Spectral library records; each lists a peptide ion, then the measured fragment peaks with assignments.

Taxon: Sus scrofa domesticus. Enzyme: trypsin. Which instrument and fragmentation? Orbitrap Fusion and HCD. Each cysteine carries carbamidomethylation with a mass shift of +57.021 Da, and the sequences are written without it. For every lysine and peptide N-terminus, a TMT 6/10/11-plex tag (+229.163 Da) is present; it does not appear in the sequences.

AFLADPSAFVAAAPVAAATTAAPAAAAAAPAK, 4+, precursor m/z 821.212
m/z:120.080 y:341 label:immonium F; m/z:141.102 y:40 label:internal AP-CO; m/z:167.081 y:66;
m/z:169.097 y:94 label:internal AP; m/z:169.133 y:97 label:internal PV-CO; m/z:173.489 y:421;
m/z:173.499 y:217; m/z:197.128 y:72 label:internal PV; m/z:230.170 y:97 label:cleaved tag;
m/z:238.118 y:89; m/z:240.134 y:114 label:internal AAP; m/z:268.165 y:170 label:internal APV;
m/z:272.686 y:55 label:y3^2; m/z:285.156 y:48 label:internal AAAA; m/z:311.171 y:100 label:internal AAAP;
m/z:318.181 y:49 label:internal AFV; m/z:339.201 y:111 label:internal AAPV; m/z:354.214 y:36;
m/z:376.275 y:170 label:y1; m/z:382.207 y:94 label:internal PAAAA; m/z:382.244 y:40;
m/z:398.203 y:51; m/z:410.238 y:114 label:internal PVAAA; m/z:423.242 y:41;
m/z:426.233 y:42; m/z:447.313 y:106 label:y2; m/z:453.246 y:75 label:internal PAAAAA;
m/z:457.252 y:156; m/z:461.751 y:59; m/z:466.257 y:76;
m/z:481.276 y:42; m/z:492.770 y:432; m/z:497.271 y:63;
m/z:501.775 y:107; m/z:524.282 y:87; m/z:533.288 y:51;
m/z:543.361 y:45; m/z:544.365 y:1000 label:y3; m/z:552.313 y:44;
m/z:561.358 y:43 label:b3; m/z:575.310 y:317; m/z:594.327 y:43;
m/z:595.318 y:69; m/z:615.401 y:261 label:y4; m/z:624.844 y:161;
m/z:632.396 y:94 label:b4; m/z:647.353 y:38; m/z:660.363 y:103;
m/z:665.357 y:50; m/z:670.431 y:37; m/z:686.438 y:233 label:y5;
m/z:718.385 y:37; m/z:736.399 y:41; m/z:747.422 y:626 label:b5;
m/z:754.408 y:69; m/z:757.477 y:139 label:y6; m/z:828.513 y:105 label:y7;
m/z:913.498 y:91 label:b7-H2O; m/z:931.511 y:51 label:b7; m/z:1002.541 y:372 label:b8;
m/z:1067.638 y:214 label:y10; m/z:1138.673 y:63 label:y11; m/z:1149.610 y:125 label:b9;
m/z:1461.777 y:36
Match confidence: 0.99

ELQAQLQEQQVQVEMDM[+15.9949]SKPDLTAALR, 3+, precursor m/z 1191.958
m/z:101.071 y:101 label:immonium Q; m/z:138.055 y:153; m/z:173.150 y:72;
m/z:173.490 y:694; m/z:173.499 y:267; m/z:175.119 y:510 label:y1;
m/z:188.159 y:76; m/z:204.086 y:99; m/z:230.170 y:1000 label:cleaved tag;
m/z:240.097 y:111 label:internal QE-H2O; m/z:242.150 y:107 label:internal LQ; m/z:248.180 y:124;
m/z:257.124 y:107 label:internal QQ; m/z:258.107 y:102 label:internal QE; m/z:331.217 y:146 label:a1;
m/z:343.253 y:81; m/z:358.210 y:76; m/z:359.213 y:424 label:b1;
m/z:359.239 y:89 label:y3; m/z:371.192 y:84 label:internal LQE; m/z:376.276 y:336;
m/z:386.166 y:115 label:internal QEQ; m/z:400.228 y:114; m/z:430.277 y:109 label:y4;
m/z:444.301 y:81 label:a2; m/z:472.297 y:415 label:b2; m/z:475.344 y:135;
m/z:531.326 y:108 label:y5; m/z:572.360 y:112 label:a3; m/z:585.322 y:176;
m/z:600.355 y:685 label:b3; m/z:605.345 y:78; m/z:607.376 y:144 label:y9^2;
m/z:644.408 y:678 label:y6; m/z:654.879 y:93; m/z:671.392 y:391 label:b4;
m/z:692.410 y:574 label:y11-CH4SO^2; m/z:696.895 y:237; m/z:697.396 y:487;
m/z:713.383 y:91; m/z:724.410 y:280 label:y11^2; m/z:762.910 y:117;
m/z:771.455 y:77 label:a5; m/z:799.450 y:762 label:b5; m/z:856.488 y:452 label:y8;
m/z:859.437 y:211; m/z:879.967 y:87; m/z:912.534 y:405 label:b6;
m/z:926.990 y:121; m/z:929.495 y:119; m/z:993.521 y:112;
m/z:1040.592 y:276 label:b7; m/z:1066.514 y:82; m/z:1098.584 y:74;
m/z:1107.608 y:90; m/z:1118.142 y:72; m/z:1165.287 y:216;
m/z:1169.631 y:198 label:b8; m/z:1170.623 y:611 label:precursor-CH4SO^3; m/z:1186.288 y:111 label:precursor-NH3^3;
m/z:1186.937 y:121; m/z:1297.694 y:79 label:b9; m/z:1491.860 y:77;
m/z:1743.646 y:72
Match confidence: 0.90
Could also be: ELQAQLQEQQVQVEM[+15.9949]DMSKPDLTAALR (confidence 0.05)

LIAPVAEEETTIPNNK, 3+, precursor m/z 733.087
m/z:102.055 y:102 label:immonium E; m/z:167.081 y:51; m/z:169.133 y:16;
m/z:173.092 y:31 label:internal AE-CO; m/z:173.488 y:55; m/z:173.497 y:107;
m/z:185.091 y:56; m/z:195.076 y:56; m/z:201.086 y:145 label:internal AE;
m/z:212.102 y:32 label:internal PN; m/z:213.086 y:41 label:internal ET-H2O; m/z:230.169 y:210 label:cleaved tag;
m/z:231.097 y:44 label:internal ET; m/z:241.081 y:122 label:internal EE-H2O; m/z:259.092 y:140 label:internal EE;
m/z:278.113 y:38; m/z:296.123 y:23; m/z:312.118 y:21 label:internal AEE-H2O;
m/z:312.717 y:122; m/z:313.239 y:16; m/z:315.259 y:30 label:a1;
m/z:324.118 y:38; m/z:330.129 y:46 label:internal AEE; m/z:342.129 y:33;
m/z:342.698 y:27 label:y4-NH3^2; m/z:343.253 y:86 label:b1; m/z:351.210 y:99 label:y4^2;
m/z:362.251 y:90; m/z:370.124 y:23; m/z:376.275 y:86 label:y1;
m/z:397.207 y:30 label:internal PVAE; m/z:397.770 y:164; m/z:407.155 y:31;
m/z:428.343 y:16 label:a2; m/z:456.338 y:154 label:b2; m/z:459.171 y:16 label:internal AEEE;
m/z:462.290 y:57; m/z:473.291 y:22 label:y2-NH3; m/z:490.318 y:133 label:y2;
m/z:526.251 y:22 label:internal PVAEE; m/z:526.371 y:15; m/z:526.813 y:26;
m/z:527.375 y:450 label:b3; m/z:527.420 y:19; m/z:587.333 y:36 label:y3-NH3;
m/z:604.361 y:143 label:y3; m/z:615.330 y:33; m/z:624.428 y:34 label:b4;
m/z:656.386 y:16; m/z:683.400 y:22 label:y4-H2O; m/z:684.386 y:58 label:y4-NH3;
m/z:695.501 y:52 label:a5; m/z:700.410 y:29; m/z:701.413 y:1000 label:y4;
m/z:723.495 y:462 label:b5; m/z:766.536 y:21 label:a6; m/z:794.532 y:366 label:b6;
m/z:814.496 y:49 label:y5; m/z:895.578 y:21 label:a7; m/z:915.540 y:21 label:y6;
m/z:923.574 y:271 label:b7; m/z:1052.615 y:100 label:b8; m/z:1181.655 y:34 label:b9;
m/z:1366.750 y:22
Match confidence: 0.99

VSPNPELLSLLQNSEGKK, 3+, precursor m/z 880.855
m/z:110.071 y:88; m/z:120.081 y:88; m/z:133.043 y:85;
m/z:136.076 y:155; m/z:173.490 y:537; m/z:173.499 y:200;
m/z:175.119 y:146; m/z:212.103 y:80; m/z:227.102 y:71;
m/z:230.170 y:1000 label:cleaved tag; m/z:248.180 y:220; m/z:250.118 y:79;
m/z:301.243 y:177 label:a1; m/z:315.259 y:116; m/z:329.238 y:248 label:b1;
m/z:340.187 y:87 label:internal PEL; m/z:343.254 y:169; m/z:362.713 y:86;
m/z:376.275 y:951 label:y1; m/z:395.781 y:88 label:y3^2; m/z:416.270 y:237 label:b2;
m/z:427.233 y:140; m/z:438.198 y:65 label:internal PNPE; m/z:460.222 y:65;
m/z:475.343 y:337; m/z:476.245 y:129; m/z:483.776 y:127;
m/z:489.360 y:93; m/z:490.288 y:89; m/z:543.333 y:105;
m/z:567.323 y:95; m/z:622.411 y:292; m/z:627.365 y:366 label:b4;
m/z:681.413 y:64 label:y8^2; m/z:693.447 y:304; m/z:701.367 y:146;
m/z:724.873 y:180; m/z:730.434 y:84; m/z:746.403 y:137;
m/z:781.466 y:88 label:y10^2; m/z:814.448 y:73; m/z:822.490 y:207;
m/z:853.461 y:211 label:b6; m/z:860.423 y:103; m/z:875.186 y:72 label:precursor-NH3^3;
m/z:875.445 y:98; m/z:875.846 y:101; m/z:926.474 y:89;
m/z:942.508 y:90; m/z:966.541 y:111 label:b7; m/z:985.552 y:116;
m/z:990.472 y:83; m/z:991.477 y:92; m/z:1006.628 y:77 label:y5;
m/z:1007.602 y:66 label:y14^2; m/z:1008.093 y:108; m/z:1077.506 y:107;
m/z:1099.589 y:73; m/z:1113.647 y:72; m/z:1120.667 y:109 label:y6;
m/z:1166.660 y:70 label:b9; m/z:1220.602 y:83; m/z:1242.711 y:110;
m/z:1287.697 y:72
Match confidence: 0.99

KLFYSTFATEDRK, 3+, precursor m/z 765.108
m/z:110.071 y:165; m/z:120.081 y:65 label:immonium F; m/z:149.544 y:57;
m/z:149.554 y:105; m/z:149.565 y:93; m/z:149.575 y:51;
m/z:173.149 y:57; m/z:175.119 y:117; m/z:175.156 y:56;
m/z:230.170 y:1000 label:cleaved tag; m/z:248.180 y:483; m/z:266.692 y:272 label:y2^2;
m/z:272.172 y:125; m/z:324.206 y:70 label:y3^2; m/z:329.238 y:62;
m/z:376.276 y:367 label:y1; m/z:392.693 y:61; m/z:424.293 y:94 label:b3^2;
m/z:487.308 y:76; m/z:505.318 y:135; m/z:506.711 y:52;
m/z:507.212 y:53; m/z:515.350 y:56 label:y2-NH3; m/z:520.330 y:76;
m/z:532.376 y:91 label:y2; m/z:549.342 y:114 label:b5^2; m/z:587.427 y:104 label:b1;
m/z:590.860 y:57 label:b6-H2O^2; m/z:599.866 y:110 label:b6^2; m/z:621.307 y:88;
m/z:664.394 y:52 label:b7-H2O^2; m/z:673.401 y:60 label:b7^2; m/z:673.900 y:77 label:b7^2+i;
m/z:700.421 y:76; m/z:705.434 y:56; m/z:708.918 y:56 label:b8^2;
m/z:720.891 y:53; m/z:729.401 y:69; m/z:736.337 y:62;
m/z:749.459 y:59; m/z:750.435 y:66 label:b9-H2O^2; m/z:750.770 y:141;
m/z:759.106 y:65 label:precursor-H2O^3; m/z:759.435 y:171 label:b9^2; m/z:784.979 y:57;
m/z:792.467 y:71; m/z:797.924 y:48; m/z:860.495 y:48;
m/z:865.377 y:148; m/z:931.506 y:52 label:y6-NH3; m/z:948.527 y:49 label:y6;
m/z:959.525 y:54 label:b12^2; m/z:968.530 y:179; m/z:1001.483 y:48;
m/z:1032.577 y:49; m/z:1047.085 y:54; m/z:1059.583 y:63;
m/z:1060.588 y:147; m/z:1068.095 y:75; m/z:1068.598 y:335;
m/z:1069.097 y:562; m/z:1371.807 y:49; m/z:1372.805 y:70;
m/z:1375.811 y:65
Match confidence: 0.99